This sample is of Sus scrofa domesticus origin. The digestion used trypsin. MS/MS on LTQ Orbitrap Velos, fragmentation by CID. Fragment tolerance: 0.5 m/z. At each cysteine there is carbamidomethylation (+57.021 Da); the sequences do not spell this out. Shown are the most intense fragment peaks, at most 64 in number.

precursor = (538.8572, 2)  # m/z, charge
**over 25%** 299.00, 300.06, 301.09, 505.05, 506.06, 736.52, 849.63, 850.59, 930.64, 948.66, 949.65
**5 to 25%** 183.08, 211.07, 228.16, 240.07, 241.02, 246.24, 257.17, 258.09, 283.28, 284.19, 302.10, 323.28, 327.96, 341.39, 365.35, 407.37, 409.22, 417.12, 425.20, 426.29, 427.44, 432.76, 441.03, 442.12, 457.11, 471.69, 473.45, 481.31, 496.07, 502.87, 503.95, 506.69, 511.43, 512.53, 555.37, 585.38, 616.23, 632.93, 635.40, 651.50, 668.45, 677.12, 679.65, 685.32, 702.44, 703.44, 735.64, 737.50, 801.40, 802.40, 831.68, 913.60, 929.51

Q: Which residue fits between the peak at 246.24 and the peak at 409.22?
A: Spacing 162.98 -> tyrosine (Y), residue mass 163.06.

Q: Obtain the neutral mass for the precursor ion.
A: The calculation (m/z − 1.00728) × 2 returns 1075.700 Da.

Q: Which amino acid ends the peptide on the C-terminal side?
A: Lysine, i.e. K.

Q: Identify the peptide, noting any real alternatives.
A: {"KVITLLYVK": 0.99}

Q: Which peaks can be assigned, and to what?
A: b2-NH3 = 211.07, y2 = 246.24, b3-H2O = 323.28, b3 = 341.39, y3 = 409.22, b5 = 555.37, y5 = 635.40, b6-NH3 = 651.50, b6 = 668.45, y6 = 736.52, y6 iso1 = 737.50, b7 = 831.68, y7 = 849.63, y7 iso1 = 850.59, b8-NH3 = 913.60, b8 = 930.64, y8 = 948.66, y8 iso1 = 949.65

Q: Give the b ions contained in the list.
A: b3, b5, b6, b7 and b8.

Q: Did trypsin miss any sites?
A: Yes; the enzyme missed 1, after K1.